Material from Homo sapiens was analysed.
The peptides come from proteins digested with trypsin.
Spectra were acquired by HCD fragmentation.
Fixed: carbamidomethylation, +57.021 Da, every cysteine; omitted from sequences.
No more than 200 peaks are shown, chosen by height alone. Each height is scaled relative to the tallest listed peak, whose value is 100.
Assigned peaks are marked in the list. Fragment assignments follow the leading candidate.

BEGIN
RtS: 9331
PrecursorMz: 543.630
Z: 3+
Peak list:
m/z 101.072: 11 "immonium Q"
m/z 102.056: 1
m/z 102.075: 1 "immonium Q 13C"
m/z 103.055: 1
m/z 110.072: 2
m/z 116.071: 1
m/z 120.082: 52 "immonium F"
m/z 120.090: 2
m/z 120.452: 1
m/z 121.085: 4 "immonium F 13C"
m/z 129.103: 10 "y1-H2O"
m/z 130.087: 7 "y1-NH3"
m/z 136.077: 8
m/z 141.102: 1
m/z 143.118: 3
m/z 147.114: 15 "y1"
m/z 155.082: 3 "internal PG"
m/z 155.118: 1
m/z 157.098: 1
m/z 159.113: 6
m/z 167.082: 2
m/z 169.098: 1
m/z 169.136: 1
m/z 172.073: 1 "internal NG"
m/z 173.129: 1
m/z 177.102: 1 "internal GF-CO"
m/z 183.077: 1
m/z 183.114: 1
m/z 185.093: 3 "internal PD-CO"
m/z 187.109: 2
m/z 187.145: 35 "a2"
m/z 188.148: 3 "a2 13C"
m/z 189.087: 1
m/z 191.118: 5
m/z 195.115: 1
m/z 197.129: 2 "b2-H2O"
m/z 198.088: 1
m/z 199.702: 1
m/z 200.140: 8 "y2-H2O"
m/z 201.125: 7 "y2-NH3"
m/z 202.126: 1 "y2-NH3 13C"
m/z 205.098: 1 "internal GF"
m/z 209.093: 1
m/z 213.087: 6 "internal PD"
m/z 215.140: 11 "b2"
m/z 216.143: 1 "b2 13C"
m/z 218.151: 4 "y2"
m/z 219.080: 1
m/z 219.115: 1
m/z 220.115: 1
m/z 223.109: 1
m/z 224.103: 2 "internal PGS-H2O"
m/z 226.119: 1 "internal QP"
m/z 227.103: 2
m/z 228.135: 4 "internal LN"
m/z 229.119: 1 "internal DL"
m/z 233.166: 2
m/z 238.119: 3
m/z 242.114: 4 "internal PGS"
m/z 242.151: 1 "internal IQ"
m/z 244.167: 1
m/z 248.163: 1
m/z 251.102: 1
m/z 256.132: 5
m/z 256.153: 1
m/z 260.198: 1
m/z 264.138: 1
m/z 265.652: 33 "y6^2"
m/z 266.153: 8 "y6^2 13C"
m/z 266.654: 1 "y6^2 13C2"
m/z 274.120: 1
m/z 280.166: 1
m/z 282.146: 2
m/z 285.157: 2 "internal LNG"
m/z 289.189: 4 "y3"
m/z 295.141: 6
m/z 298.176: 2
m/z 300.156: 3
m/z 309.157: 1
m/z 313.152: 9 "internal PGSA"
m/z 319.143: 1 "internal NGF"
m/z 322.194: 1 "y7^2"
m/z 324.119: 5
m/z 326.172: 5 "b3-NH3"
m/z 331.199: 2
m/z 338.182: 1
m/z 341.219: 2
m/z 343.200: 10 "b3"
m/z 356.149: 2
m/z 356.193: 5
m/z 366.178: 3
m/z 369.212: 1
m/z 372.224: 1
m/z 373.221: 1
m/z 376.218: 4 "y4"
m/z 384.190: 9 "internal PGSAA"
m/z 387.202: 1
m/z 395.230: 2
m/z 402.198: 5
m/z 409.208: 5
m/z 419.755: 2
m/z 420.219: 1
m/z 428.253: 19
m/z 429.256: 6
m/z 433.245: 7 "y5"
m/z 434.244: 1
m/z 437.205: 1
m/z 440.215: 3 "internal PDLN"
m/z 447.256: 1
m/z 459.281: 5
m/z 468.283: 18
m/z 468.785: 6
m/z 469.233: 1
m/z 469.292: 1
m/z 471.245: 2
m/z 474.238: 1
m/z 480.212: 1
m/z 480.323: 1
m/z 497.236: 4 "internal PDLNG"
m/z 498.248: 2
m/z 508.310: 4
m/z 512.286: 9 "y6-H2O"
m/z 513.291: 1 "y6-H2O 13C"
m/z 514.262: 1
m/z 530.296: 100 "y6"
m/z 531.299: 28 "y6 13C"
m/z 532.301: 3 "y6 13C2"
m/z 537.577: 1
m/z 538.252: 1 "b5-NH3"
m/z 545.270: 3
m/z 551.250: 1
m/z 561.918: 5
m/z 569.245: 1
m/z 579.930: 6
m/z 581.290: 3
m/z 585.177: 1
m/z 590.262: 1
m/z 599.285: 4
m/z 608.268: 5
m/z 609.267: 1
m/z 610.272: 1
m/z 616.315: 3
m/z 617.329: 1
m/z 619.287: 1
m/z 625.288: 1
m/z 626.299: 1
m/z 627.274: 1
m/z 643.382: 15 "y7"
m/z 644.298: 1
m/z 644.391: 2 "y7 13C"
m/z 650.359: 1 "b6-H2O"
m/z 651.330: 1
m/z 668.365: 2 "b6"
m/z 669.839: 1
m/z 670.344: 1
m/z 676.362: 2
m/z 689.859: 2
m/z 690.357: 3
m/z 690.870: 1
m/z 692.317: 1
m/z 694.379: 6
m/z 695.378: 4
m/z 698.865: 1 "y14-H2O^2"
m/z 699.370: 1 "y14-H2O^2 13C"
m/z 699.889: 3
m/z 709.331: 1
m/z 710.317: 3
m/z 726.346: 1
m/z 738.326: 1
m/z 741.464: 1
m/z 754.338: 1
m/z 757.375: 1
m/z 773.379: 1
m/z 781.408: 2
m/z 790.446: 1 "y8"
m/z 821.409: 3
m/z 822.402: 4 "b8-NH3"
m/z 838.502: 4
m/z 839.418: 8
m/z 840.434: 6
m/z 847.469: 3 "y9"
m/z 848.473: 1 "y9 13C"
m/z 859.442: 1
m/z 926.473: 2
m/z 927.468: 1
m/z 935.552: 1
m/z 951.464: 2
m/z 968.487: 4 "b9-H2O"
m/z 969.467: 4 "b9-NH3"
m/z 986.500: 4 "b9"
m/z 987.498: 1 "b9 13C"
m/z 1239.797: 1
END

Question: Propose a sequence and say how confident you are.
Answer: TIQPDLNGFIPGSAAK (prob. 99%)

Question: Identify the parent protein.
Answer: RalBP1-associated Eps domain-containing protein 1 (REPS1, Q96D71), residues 295 to 310.

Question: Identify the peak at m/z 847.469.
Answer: m/z 847.469 is identified as y9, representing the last 9 residues (GFIPGSAAK), charge 1+.

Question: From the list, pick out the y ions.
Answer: y1, y2, y3, y4, y5, y6, y7, y8 and y9.